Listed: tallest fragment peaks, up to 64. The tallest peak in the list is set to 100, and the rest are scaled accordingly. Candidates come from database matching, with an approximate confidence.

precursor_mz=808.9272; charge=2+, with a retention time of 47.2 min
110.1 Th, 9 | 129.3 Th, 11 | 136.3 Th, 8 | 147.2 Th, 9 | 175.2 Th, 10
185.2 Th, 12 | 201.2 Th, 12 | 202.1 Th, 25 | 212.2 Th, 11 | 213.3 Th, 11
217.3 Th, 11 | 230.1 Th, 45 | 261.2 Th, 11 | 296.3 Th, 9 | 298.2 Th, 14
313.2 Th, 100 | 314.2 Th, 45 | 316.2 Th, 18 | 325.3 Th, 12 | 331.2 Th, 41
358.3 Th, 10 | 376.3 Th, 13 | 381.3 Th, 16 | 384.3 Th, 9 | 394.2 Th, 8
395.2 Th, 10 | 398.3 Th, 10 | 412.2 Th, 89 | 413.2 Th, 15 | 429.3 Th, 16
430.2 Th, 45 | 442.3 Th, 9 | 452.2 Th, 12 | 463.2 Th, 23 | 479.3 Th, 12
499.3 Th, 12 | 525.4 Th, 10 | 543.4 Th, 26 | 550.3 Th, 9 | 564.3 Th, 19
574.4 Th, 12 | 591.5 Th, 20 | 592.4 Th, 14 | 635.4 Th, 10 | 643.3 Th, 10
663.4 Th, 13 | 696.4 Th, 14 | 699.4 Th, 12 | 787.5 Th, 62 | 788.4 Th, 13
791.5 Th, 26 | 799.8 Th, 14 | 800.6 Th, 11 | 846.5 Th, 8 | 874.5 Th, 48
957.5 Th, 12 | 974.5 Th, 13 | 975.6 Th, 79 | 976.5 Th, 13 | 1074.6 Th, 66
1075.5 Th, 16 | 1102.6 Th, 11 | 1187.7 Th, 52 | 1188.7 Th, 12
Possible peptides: {"NDTVIVTSPVQSGATK": "99%"}
Molecular formula: C68H117N19O26 | Calculated mass: 1615.8417 Da | Matched intensity: 62% | Backbone bonds with an ion: 11 of 15 | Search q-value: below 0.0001 | Measured neutral mass: 1615.840 Da | Order not fixed by the main ion series: N1-D2, P9-V10, G13-T15
What each peak is: y1+ at 147.2, a2+ at 202.1, b2+ at 230.1, b3-H2O+ at 313.2, b3+ at 331.2, y4+ at 376.3, y8++ at 394.2, b4-H2O+ at 412.2, b4+ at 430.2, y5+ at 463.2, b5-H2O+ at 525.4, b5+ at 543.4, y6+ at 591.5, y8+ at 787.5, y8+ isotope at 788.4, prec-H2O++ at 799.8, y9+ at 874.5, y10-H2O+ at 957.5, y10+ at 975.6, y10+ isotope at 976.5, y11+ at 1074.6, y11+ isotope at 1075.5, y12+ at 1187.7, y12+ isotope at 1188.7

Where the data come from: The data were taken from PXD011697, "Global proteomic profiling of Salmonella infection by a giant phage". The sample: organism: Salmonella enterica serovar Typhimurium; material: cells; medium: M9CA medium with glucose. Protease: trypsin. For these measurements the instrument was Orbitrap Fusion Lumos. Fragment tolerance: 0.5 m/z.